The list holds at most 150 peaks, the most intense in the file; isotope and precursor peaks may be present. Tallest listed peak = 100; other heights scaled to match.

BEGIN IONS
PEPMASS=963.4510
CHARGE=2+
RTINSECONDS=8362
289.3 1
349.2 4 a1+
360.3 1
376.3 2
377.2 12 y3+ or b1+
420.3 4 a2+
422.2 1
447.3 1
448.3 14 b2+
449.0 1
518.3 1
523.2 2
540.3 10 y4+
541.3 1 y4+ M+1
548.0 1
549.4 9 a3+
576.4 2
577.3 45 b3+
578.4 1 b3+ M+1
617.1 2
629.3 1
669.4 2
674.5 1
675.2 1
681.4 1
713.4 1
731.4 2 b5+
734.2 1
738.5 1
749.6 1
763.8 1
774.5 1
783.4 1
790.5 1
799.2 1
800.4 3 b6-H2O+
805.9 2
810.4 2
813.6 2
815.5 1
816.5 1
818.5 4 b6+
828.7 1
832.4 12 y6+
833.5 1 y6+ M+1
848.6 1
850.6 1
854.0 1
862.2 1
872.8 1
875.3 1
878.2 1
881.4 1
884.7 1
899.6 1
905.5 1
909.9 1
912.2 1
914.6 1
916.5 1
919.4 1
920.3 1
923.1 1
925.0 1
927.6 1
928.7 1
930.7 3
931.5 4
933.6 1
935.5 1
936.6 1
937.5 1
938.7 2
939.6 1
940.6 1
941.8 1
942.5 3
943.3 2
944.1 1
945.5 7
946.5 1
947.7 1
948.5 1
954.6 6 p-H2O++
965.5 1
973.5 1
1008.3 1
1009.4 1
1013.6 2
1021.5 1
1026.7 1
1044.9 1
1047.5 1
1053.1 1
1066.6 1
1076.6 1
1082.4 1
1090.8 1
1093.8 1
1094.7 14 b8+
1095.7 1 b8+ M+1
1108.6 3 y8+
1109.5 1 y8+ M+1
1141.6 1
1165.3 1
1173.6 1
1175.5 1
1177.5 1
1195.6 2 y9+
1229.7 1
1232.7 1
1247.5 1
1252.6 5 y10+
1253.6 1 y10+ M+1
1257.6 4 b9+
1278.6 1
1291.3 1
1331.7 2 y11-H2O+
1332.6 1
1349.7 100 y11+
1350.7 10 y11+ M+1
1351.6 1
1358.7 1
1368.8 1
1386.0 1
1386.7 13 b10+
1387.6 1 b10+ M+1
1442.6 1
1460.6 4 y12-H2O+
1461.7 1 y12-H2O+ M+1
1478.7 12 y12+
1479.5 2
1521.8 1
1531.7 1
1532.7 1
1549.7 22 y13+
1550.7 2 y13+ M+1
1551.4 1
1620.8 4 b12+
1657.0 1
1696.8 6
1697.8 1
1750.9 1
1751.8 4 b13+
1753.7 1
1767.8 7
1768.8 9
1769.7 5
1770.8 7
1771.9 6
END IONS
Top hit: (+229.16)-FAQ(+0.98)PGSFEYEYAMR [very strong, 99%]
Modified residues: a TMT 6/10/11-plex tag on the N-terminus and deamidation on Q3
Mass error: +0.3 ppm
Intensity explained: 69%
Bonds covered: 11 of 13
From protein: Non-POU domain-containing octamer-binding protein (NONO, Q15233)
Protein positions: 257-270
Species: Homo sapiens
Order not shown by the fragments: F7-E8, Y11-A12

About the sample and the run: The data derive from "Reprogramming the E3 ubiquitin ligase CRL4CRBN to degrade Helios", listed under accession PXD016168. Sample source (organism): Homo sapiens. Sample conditions: run type: fraction series; strain: Jurkat; material: cells; health: T-cell acute lymphoblastic leukemia cell line; time: 4 hours; tmt channels: vehicle (DMSO) x3, ALV1 1 µM, ALV2 1 µM; fraction: 22. Digestion was done with trypsin. Note that the data were acquired on Orbitrap Fusion Lumos with CID fragmentation. Expect fragment mass errors of up to 0.5 m/z.